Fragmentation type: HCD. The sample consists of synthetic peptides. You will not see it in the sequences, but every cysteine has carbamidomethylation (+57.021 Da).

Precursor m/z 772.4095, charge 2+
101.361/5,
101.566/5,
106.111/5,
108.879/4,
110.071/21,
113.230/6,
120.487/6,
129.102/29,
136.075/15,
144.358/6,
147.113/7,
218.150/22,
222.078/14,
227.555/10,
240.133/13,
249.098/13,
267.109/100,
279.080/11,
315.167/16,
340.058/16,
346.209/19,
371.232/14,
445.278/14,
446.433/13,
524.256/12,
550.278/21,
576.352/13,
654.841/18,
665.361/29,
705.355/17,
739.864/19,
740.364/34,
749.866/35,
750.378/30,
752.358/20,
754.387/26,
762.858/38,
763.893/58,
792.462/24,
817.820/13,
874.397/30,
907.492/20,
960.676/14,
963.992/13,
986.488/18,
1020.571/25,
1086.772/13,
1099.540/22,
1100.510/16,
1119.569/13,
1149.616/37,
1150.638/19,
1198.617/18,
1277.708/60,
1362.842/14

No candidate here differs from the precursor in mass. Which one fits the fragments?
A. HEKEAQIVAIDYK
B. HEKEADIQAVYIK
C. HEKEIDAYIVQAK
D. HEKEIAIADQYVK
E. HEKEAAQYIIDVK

C fits best.

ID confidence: 0.99
Interpreted peaks: [(147.113, "y1"), (218.150, "y2"), (346.209, "y3"), (445.278, "y4"), (792.462, "y7"), (907.492, "y8"), (1020.571, "y9"), (1149.616, "y10"), (1277.708, "y11"), (267.109, "b2"), (752.358, "b6"), (1099.540, "b9"), (550.278, "b9++"), (1198.617, "b10"), (129.102, "y1-H2O"), (249.098, "b2-H2O"), (654.841, "b11-H2O++"), (763.893, "precursor-NH3++"), (371.232, "int(KEI)"), (110.071, "imm H"), (136.075, "imm Y")]